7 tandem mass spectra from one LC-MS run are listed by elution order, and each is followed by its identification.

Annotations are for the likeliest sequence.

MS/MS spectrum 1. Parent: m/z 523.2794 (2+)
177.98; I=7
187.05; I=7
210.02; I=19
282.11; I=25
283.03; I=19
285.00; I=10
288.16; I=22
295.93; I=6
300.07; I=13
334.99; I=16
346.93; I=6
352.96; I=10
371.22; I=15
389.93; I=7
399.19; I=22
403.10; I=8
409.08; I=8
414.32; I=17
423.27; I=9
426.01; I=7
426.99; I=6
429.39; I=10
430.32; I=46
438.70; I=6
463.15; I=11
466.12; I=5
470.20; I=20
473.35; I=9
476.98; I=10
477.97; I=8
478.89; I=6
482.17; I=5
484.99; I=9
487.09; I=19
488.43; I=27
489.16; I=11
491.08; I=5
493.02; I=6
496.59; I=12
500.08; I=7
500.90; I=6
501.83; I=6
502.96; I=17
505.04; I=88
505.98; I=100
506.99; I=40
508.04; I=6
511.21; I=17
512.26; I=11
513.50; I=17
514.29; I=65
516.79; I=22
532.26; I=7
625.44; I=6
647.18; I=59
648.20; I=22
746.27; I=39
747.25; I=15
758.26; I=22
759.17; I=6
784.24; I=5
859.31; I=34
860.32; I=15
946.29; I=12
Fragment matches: 288.16: y2 | 403.10: y3 | 532.26: y4 | 647.18: y5 | 746.27: y6 | 859.31: y7 | 430.32: y7++ | 946.29: y8 | 187.05: b2 | 300.07: b3 | 399.19: b4 | 758.26: b7 | 282.11: b3-H2O | 371.22: a4 | 514.29: precursor-H2O++ | 648.20: y5 iso1 | 747.25: y6 iso1 | 759.17: b7 iso1 | 860.32: y7 iso1
Candidates: {"VSLVDEDLR": "99%"}

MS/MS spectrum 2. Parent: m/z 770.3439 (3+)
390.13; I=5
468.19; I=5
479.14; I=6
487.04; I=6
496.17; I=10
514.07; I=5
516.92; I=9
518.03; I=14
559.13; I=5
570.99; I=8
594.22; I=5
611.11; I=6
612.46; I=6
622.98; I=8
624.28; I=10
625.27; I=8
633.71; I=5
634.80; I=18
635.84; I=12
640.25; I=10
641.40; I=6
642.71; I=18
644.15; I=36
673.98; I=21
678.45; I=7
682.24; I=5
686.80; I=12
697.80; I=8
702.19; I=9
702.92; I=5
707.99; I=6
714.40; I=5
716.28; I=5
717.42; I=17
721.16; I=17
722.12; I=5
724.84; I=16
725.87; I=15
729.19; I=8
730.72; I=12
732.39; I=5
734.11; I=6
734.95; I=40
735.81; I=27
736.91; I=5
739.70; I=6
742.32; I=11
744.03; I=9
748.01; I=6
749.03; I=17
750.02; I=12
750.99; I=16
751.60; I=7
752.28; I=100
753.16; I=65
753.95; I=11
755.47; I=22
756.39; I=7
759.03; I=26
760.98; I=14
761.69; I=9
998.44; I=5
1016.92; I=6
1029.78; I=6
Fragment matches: 673.98: y10++ | 755.47: y11++
Candidates: {"SIDENQIYTQQEYTEYER": "90%"}

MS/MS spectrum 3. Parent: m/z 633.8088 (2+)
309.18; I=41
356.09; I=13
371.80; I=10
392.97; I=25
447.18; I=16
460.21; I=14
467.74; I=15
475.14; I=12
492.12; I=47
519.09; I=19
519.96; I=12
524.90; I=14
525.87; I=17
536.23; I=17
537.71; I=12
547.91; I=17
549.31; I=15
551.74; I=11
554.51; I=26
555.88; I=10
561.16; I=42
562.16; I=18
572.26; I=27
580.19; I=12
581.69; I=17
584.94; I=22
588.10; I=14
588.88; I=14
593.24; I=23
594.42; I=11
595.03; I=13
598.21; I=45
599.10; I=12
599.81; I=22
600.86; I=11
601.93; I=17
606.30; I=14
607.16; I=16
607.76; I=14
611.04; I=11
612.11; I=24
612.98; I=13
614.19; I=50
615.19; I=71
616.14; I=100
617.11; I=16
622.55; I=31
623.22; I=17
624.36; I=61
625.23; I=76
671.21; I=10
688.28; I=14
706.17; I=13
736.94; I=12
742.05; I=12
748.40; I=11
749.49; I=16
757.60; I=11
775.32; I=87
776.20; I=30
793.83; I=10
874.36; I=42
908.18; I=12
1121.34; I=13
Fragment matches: 447.18: y3 | 561.16: y4 | 775.32: y6 | 874.36: y7 | 392.97: b3 | 492.12: b4 | 593.24: b5 | 706.17: b6 | 475.14: b4-NH3 | 688.28: b6-H2O | 624.36: precursor-H2O++ | 562.16: y4 iso1 | 594.42: b5 iso1 | 776.20: y6 iso1
Candidates: {"DNYVTINWNK": "99%"}

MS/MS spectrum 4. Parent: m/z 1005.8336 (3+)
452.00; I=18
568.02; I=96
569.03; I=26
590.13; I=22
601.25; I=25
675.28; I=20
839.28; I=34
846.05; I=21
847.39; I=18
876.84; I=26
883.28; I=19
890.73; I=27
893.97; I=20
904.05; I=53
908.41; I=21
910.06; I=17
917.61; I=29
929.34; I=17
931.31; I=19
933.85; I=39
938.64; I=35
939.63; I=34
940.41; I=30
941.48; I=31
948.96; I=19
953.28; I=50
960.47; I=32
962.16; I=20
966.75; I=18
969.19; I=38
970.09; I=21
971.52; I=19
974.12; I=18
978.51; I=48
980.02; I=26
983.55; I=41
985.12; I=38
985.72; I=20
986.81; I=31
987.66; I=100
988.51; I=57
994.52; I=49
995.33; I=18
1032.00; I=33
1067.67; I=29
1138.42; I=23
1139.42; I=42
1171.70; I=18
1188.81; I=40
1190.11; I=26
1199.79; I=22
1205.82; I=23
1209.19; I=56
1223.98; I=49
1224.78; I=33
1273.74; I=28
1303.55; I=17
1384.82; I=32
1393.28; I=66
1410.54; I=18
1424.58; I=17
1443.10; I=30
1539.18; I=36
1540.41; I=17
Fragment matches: 452.00: y4 | 839.28: y8 | 953.28: y9 | 1138.42: y11 | 1209.19: y12 | 890.73: y18++ | 1067.67: y22++ | 601.25: b6 | 590.13: b12++ | 675.28: b14++ | 847.39: b18++ | 904.05: b19++ | 1032.00: b22++ | 1188.81: b25++ | 910.06: y19-H2O++ | 1273.74: b27-H2O++
Candidates: {"STHGFAPPSPSLGLGSLSLANANAQSTGYGR": "90%"}

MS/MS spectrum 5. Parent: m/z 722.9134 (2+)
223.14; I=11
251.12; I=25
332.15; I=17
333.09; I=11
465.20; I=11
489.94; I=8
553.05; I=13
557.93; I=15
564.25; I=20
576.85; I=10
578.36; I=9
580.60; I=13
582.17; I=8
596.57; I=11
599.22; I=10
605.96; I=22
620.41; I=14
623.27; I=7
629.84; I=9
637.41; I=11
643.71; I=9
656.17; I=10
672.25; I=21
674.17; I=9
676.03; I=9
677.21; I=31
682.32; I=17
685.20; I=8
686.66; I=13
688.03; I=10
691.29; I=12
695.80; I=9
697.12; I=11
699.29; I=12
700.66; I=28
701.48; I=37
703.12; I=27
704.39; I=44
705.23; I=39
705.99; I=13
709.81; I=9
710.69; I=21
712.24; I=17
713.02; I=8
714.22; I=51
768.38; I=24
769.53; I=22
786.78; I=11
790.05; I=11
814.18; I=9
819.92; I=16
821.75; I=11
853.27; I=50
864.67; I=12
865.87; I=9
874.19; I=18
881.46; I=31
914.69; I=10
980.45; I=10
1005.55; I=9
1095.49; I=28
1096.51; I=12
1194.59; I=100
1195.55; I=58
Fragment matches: 768.38: y6 | 881.46: y7 | 980.45: y8 | 1095.49: y9 | 1194.59: y10 | 251.12: b2 | 465.20: b4 | 564.25: b5 | 677.21: b6 | 332.15: b3-H2O | 223.14: a2 | 714.22: precursor-H2O++ | 1096.51: y9 iso1 | 1195.55: y10 iso1
Candidates: {"HIVDVLPIYTFK": "99%"}

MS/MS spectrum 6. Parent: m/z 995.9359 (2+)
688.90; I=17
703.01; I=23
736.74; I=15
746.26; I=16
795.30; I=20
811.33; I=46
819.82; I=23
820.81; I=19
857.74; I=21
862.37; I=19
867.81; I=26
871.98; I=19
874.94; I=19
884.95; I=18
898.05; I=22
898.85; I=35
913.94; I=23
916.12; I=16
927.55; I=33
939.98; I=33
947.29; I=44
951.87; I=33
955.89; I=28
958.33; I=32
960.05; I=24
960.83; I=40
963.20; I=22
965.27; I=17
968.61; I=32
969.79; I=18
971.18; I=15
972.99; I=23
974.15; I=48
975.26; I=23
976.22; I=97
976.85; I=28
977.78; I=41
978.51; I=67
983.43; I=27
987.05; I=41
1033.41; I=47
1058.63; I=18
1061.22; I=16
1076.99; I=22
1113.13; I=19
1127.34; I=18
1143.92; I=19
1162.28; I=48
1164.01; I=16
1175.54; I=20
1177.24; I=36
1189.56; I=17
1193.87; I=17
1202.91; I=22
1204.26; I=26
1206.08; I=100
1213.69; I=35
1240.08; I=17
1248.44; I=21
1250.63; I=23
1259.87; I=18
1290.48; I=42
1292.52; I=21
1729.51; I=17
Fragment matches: 976.22: y7 | 1033.41: y8 | 1162.28: y9 | 688.90: y11++ | 958.33: b9 | 1290.48: b12 | 1729.51: b15 | 811.33: b8-H2O | 987.05: precursor-H2O++
Candidates: {"(+42.01)-GDEEAATLEGQFYEFSR": "90%"}

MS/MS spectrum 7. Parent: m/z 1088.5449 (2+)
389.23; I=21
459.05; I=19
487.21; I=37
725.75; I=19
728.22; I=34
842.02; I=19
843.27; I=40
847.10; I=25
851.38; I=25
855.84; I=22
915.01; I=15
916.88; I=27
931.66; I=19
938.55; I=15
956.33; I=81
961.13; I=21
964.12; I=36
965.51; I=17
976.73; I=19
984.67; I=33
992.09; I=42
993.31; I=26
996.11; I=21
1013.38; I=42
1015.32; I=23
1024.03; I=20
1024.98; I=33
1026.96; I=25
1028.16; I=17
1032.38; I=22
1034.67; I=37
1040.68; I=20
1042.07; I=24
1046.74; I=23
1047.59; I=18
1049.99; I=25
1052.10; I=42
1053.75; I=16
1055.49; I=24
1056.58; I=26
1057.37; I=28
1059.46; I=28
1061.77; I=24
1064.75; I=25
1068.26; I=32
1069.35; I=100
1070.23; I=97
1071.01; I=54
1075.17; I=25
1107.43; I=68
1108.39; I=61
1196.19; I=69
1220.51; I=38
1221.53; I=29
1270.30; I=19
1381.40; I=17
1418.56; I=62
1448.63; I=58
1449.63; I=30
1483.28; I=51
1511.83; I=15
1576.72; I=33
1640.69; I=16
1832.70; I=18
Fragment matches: 389.23: y3 | 1107.43: y9 | 1220.51: y10 | 1448.63: y12 | 1576.72: y13 | 487.21: b4 | 728.22: b6 | 843.27: b7 | 956.33: b8 | 1069.35: b9 | 1640.69: b14 | 1024.03: y17-H2O++ | 459.05: a4 | 1221.53: y10 iso1 | 1449.63: y12 iso1
Candidates: {"(-17.03)-QNNFLQDILNSQLEFIEK": "99%"}

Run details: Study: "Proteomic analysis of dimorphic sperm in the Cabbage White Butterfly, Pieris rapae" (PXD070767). Material from Pieris rapae rapae was analysed. Sample conditions: health: wild-caught adult male. Proteolysis: trypsin. Instrument used: Orbitrap Fusion Lumos. Fragmentation used: CID. Expect fragment mass errors of up to 0.5 m/z.